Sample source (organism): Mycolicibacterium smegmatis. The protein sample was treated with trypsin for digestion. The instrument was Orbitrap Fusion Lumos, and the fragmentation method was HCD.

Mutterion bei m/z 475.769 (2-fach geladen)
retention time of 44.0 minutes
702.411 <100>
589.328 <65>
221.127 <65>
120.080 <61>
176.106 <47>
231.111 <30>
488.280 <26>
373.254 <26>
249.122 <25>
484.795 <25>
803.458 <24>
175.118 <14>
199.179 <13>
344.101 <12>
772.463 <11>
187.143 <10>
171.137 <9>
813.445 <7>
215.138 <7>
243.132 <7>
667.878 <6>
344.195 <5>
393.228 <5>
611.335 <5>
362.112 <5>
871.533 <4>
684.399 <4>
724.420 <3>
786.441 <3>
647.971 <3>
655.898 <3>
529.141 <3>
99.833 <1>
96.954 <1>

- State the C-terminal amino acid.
  Arginine, symbol R.

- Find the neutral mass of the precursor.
  Multiplying (m/z − 1.00728) by 2 gives a neutral mass of 949.523 Da.

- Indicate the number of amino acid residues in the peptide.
  8 amino acid residues.

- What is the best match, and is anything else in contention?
  FTLTDVVR (99%)

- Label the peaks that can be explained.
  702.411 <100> [y6]
589.328 <65> [y5]
221.127 <65> [a2]
120.080 <61> [imm. F]
176.106 <47> [?]
231.111 <30> [b2-H2O]
488.280 <26> [y4]
373.254 <26> [y3]
249.122 <25> [b2]
484.795 <25> [?]
803.458 <24> [y7]
175.118 <14> [y1]
199.179 <13> [?]
344.101 <12> [?]
772.463 <11> [?]
187.143 <10> [int TL-CO]
171.137 <9> [?]
813.445 <7> [?]
215.138 <7> [int TL]
243.132 <7> [?]
667.878 <6> [?]
344.195 <5> [b3-H2O]
393.228 <5> [y7-H2O++]
611.335 <5> [?]
362.112 <5> [?]
871.533 <4> [?]
684.399 <4> [y6-H2O]
724.420 <3> [?]
786.441 <3> [?]
647.971 <3> [?]
655.898 <3> [?]
529.141 <3> [?]
99.833 <1> [?]
96.954 <1> [?]

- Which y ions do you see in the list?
  y1, y3, y4, y5, y6 and y7.

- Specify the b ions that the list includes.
  b2.